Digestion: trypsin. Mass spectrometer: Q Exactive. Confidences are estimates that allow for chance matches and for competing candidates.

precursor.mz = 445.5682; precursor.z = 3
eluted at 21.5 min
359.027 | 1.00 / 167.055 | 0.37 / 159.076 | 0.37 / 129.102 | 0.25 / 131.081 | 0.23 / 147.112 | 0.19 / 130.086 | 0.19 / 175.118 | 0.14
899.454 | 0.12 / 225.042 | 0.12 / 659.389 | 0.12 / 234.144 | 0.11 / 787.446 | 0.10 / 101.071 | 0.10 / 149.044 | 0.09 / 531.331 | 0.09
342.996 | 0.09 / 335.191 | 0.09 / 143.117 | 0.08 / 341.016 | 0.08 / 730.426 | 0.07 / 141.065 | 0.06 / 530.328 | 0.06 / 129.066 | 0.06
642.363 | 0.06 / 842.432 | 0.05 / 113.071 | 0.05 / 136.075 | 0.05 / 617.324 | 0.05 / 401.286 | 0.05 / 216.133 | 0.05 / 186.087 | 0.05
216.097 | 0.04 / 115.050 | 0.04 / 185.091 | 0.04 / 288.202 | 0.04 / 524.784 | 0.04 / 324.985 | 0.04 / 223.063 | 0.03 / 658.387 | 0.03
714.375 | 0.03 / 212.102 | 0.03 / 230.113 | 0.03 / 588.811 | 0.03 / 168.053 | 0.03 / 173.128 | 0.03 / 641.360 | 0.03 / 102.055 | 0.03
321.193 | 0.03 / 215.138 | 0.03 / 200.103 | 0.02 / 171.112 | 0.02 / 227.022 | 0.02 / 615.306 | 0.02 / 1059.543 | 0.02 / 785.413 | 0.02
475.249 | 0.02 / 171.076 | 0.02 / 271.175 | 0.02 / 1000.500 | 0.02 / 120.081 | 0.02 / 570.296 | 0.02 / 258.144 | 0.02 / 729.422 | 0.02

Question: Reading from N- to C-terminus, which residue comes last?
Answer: Lysine, written K.

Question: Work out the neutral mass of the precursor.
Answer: 1333.683 Da = 3 × (m/z − 1.00728).

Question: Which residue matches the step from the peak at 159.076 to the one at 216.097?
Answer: Gap of 57.021 observed, consistent with residue mass 57.021 for glycine (G).

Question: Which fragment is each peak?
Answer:
  147.112 y1 +K
  234.144 y2 +S
  335.191 y3 +T
  475.249 y8(2+)
  524.784 y9(2+) +V
  588.811 y11(2+) +GA
  617.324 y12(2+) +G
  159.076 b2 +TG
  216.097 b3 +G
  1000.500 b10
  129.102 y1-18
  130.086 y1-17
  216.133 y2-18
  141.065 b2-18
  131.081 a2
  186.087 internal GGA
  102.055 imm(E)

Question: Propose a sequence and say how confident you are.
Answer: TGGAVERLTDTSK
Match probability: 99%
Likely interfering peptide: TGAQELLR (2+), giving y1 175.118, b3 230.113, y2 288.202, y3 401.286, y4 530.328, y5 658.387, y6 729.422